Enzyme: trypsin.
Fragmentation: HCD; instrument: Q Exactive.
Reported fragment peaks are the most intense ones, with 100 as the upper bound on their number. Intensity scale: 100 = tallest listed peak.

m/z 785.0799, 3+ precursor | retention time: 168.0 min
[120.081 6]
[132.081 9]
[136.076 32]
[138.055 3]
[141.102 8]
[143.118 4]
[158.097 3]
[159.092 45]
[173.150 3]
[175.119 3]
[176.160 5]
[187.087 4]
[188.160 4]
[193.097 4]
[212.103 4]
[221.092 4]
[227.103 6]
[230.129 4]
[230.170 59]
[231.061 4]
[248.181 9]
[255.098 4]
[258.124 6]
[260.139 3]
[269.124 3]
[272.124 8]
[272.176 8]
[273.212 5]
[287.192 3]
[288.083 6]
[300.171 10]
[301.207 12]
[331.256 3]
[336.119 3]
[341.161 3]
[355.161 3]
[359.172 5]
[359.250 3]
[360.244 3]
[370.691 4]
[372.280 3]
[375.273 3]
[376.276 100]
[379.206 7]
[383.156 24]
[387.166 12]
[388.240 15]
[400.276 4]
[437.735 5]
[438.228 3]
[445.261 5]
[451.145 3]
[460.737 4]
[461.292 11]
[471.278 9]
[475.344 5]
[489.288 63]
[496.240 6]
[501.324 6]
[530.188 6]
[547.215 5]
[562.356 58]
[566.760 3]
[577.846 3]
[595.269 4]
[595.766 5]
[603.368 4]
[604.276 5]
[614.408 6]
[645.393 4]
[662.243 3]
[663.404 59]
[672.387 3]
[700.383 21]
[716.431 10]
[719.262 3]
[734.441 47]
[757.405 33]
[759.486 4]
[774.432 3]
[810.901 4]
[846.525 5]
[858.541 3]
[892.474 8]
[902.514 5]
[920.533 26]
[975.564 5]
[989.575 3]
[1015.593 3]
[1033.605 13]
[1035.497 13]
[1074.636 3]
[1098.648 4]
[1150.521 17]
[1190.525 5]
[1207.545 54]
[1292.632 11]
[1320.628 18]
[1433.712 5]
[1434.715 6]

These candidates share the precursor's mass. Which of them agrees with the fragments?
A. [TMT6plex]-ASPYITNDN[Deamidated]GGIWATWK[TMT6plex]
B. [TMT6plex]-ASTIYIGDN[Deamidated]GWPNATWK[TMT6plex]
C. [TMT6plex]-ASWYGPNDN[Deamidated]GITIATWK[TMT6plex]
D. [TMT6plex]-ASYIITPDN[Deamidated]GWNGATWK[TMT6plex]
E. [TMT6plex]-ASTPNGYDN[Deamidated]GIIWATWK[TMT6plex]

Answer: E
For the b and y ions, the match counts are 10 for A, 7 for B, 6 for C, 7 for D and 15 for E.

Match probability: 99%
What each peak is:
imm(Y) 136.076
imm(W) 159.092
int(GY-CO) 193.097
int(PN) 212.103
int(GY) 221.092
int(WA-CO) 230.129
cleaved tag 230.170
int(DN[Deamidated]) 231.061
int(WA) 258.124
int(PNG) 269.124
int(IW-CO) 272.176
a1 273.212
int(DN[Deamidated]G) 288.083
int(IW) 300.171
b1 301.207
int(GYD) 336.119
int(WAT-H2O) 341.161
int(WAT) 359.172
y1-NH3 359.250
a2 360.244
y1 376.276
b2 388.240
int(GYDN[Deamidated]) 451.145
a3 461.292
b3-H2O 471.278
b3 489.288
int(PNGYD) 547.215
y2 562.356
y3-H2O 645.393
int(PNGYDN[Deamidated]) 662.243
y3 663.404
a5 672.387
b5 700.383
y4-H2O 716.431
y4 734.441
b6 757.405
y5-H2O 902.514
y6-H2O 1015.593
y6 1033.605
b8 1035.497
b9 1150.521
b10-NH3 1190.525
b10 1207.545
a11 1292.632
b11 1320.628
b12 1433.712
b12 isotope 1434.715